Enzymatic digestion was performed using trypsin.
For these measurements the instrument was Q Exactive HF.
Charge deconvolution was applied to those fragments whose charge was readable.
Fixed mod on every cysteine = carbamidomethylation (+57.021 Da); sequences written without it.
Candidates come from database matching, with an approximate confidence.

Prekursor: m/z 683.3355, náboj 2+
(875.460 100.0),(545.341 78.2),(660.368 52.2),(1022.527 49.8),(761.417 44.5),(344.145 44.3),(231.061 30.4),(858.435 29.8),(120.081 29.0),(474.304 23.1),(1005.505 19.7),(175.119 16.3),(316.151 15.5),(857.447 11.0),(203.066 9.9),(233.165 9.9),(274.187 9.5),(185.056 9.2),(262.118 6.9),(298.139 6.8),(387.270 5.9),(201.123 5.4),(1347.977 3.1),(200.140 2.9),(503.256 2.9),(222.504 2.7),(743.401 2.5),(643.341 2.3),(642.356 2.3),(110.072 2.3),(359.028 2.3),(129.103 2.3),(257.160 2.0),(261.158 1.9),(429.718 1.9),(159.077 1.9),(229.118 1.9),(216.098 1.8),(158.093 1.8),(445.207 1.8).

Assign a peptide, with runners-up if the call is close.
DDLFNTN(deam)ASIVR
Reliability: almost certain
Other candidates: nothing close

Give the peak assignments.
120.08 is immonium F | 158.09 is y(1)-17 | 159.08 is internal-AS | 175.12 is y(1) | 201.12 is internal-SI | 203.07 is a(2) | 216.10 is internal-NT | 229.12 is internal-DL | 231.06 is b(2) | 233.17 is internal-LF-28 | 257.16 is y(2)-17 | 261.16 is internal-LF | 262.12 is internal-FN | 274.19 is y(2) | 316.15 is a(3) | 344.15 is b(3) | 387.27 is y(3) | 429.72 is y(8)-17^2+ | 474.30 is y(4) | 503.26 is y(9)-17^2+ | 545.34 is y(5) | 642.36 is y(6)-18 | 643.34 is y(6)-17 | 660.37 is y(6) | 743.40 is y(7)-18 | 761.42 is y(7) | 857.45 is y(8)-18 | 858.44 is y(8)-17 | 875.46 is y(8) | 1005.51 is y(9)-17 | 1022.53 is y(9)

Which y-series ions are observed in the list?
y1, y2, y3, y4, y5, y6, y7, y8 and y9.

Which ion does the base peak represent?
The signal at m/z 875.460 corresponds to y(8), namely the last 8 residues (NTNASIVR), charge 1+.

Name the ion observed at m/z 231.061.
The ion at m/z 231.061 is b(2), corresponding to the first 2 residues (DD), charge 1+.

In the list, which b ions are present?
b2 and b3.